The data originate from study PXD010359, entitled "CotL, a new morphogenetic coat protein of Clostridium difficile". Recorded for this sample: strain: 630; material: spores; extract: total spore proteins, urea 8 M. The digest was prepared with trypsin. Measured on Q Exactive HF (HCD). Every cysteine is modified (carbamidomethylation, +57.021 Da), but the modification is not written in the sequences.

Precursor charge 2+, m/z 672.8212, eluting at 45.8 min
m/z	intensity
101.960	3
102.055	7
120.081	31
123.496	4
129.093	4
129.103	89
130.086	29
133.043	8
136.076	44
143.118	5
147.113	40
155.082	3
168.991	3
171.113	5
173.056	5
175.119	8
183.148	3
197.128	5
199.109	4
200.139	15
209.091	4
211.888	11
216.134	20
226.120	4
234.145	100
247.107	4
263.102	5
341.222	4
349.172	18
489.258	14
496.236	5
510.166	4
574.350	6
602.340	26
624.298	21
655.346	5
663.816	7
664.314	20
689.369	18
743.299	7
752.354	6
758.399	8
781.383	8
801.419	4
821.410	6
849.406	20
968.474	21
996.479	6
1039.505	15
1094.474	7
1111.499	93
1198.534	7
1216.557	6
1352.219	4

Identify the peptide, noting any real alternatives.
RFNALSCFDSK
Estimated probability: 99%

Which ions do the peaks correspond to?
120.081: imm F
129.103: y1-H2O
130.086: y1-NH3
133.043: imm C(cam)
147.113: y1
216.134: y2-H2O
234.145: y2
263.102: int FD
349.172: y3
489.258: b4
496.236: y4
510.166: int SCFD
574.350: a5
602.340: b5
663.816: parent-H2O++
664.314: parent-NH3++
689.369: b6
743.299: y6
821.410: a7
849.406: b7
968.474: a8
996.479: b8
1094.474: b9-NH3
1111.499: b9
1198.534: b10

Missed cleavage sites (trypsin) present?
The number of missed sites is 1: after R1.